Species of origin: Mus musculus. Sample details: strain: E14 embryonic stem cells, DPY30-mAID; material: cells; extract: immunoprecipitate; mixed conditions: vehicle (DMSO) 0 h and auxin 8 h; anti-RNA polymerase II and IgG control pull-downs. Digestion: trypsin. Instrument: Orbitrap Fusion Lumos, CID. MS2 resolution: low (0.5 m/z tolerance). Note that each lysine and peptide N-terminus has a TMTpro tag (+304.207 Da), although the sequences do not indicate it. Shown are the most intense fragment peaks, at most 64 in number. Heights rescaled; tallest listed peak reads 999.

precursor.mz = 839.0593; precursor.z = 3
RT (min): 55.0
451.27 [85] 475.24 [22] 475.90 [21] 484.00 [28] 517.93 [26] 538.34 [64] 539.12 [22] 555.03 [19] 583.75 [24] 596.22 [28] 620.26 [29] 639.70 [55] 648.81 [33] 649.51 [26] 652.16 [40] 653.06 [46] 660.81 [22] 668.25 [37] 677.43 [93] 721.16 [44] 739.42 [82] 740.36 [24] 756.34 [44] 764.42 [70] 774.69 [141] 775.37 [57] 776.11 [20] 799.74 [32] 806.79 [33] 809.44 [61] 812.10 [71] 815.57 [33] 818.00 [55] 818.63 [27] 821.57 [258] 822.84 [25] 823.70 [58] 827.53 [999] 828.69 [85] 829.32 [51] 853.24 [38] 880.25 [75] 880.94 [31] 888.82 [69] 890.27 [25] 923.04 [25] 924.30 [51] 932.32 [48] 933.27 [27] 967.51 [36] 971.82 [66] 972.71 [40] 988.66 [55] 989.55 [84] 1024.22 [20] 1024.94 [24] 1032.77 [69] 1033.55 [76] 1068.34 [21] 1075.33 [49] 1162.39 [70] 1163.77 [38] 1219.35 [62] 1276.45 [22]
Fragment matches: 451.27: y1 +K, 538.34: y2 +S, 739.42: y4 +SN, 967.51: y6 +NN, 648.81: y10++, 677.43: y11++ +G, 764.42: y13++ +SS, 596.22: b3 +M[Oxidation]SG, 1075.33: b8, 1162.39: b9 +S, 1219.35: b10 +G, 1276.45: b11 +G, 774.69: b14++ +GNT
Candidate: M[Oxidation]SGGSTM[Oxidation]SSGGGNTNNSNSK
Estimated confidence: 99%
Next best: none
Mods: oxidation on M1 and oxidation on M7; Molecular formula: C84[13C]14H165N27[15N]4O41S2; Theoretical neutral mass: 2514.1572 Da; Bond coverage: 10 of 19; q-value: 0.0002; Organism: Mus musculus; Observed mass: 2514.156 Da; Order not shown by the fragments: M1-G3, G4-M7, G12-T14, S17-N18